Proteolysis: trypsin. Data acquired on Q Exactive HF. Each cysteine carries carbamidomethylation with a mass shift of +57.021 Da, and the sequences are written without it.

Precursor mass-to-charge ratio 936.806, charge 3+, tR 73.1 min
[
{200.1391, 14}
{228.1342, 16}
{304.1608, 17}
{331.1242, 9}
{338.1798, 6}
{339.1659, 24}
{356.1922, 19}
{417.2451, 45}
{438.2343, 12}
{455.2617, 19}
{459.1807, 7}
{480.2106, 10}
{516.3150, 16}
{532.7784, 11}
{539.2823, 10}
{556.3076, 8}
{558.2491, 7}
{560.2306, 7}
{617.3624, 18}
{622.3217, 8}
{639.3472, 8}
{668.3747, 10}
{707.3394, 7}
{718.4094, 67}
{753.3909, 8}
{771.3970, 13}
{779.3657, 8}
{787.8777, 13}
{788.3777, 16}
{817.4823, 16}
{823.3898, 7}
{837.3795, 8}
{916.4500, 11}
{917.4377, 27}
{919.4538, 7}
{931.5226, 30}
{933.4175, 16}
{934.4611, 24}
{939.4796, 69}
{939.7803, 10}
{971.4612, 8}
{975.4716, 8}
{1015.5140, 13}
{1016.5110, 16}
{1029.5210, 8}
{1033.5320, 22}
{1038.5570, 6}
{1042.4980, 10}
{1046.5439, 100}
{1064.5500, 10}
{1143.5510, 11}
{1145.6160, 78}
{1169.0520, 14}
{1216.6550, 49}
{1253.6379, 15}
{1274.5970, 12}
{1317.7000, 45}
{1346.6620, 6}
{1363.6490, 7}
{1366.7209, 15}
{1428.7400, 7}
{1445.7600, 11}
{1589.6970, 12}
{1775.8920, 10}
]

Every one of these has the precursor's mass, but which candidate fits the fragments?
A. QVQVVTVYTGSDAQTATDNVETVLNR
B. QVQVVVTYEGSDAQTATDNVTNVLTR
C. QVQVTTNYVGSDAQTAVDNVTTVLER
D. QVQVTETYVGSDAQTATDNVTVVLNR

C: QVQVTTNYVGSDAQTAVDNVTTVLER.

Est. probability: 99%
Fragment assignments:
200.1391  a2
228.1342  b2
304.1608  y2
331.1242  internal-GSDA
338.1798  b3-H2O
339.1659  b3-NH3
356.1922  b3
417.2451  y3
438.2343  b4-NH3
455.2617  b4
480.2106  internal-TTNY
516.3150  y4
539.2823  b5-NH3
556.3076  b5
617.3624  y5
639.3472  b6-H2O
718.4094  y6
753.3909  b7-H2O
771.3970  b7
817.4823  y7
916.4500  b8-H2O
917.4377  b8-NH3
931.5226  y8
934.4611  b8
1015.5140  b9-H2O
1016.5110  b9-NH3
1029.5210  y9-NH3
1033.5320  b9
1046.5439  y9
1145.6160  y10
1216.6550  y11
1274.5970  b12-H2O
1317.7000  y12
1363.6490  b13
1428.7400  y13-NH3
1445.7600  y13
1775.8920  y17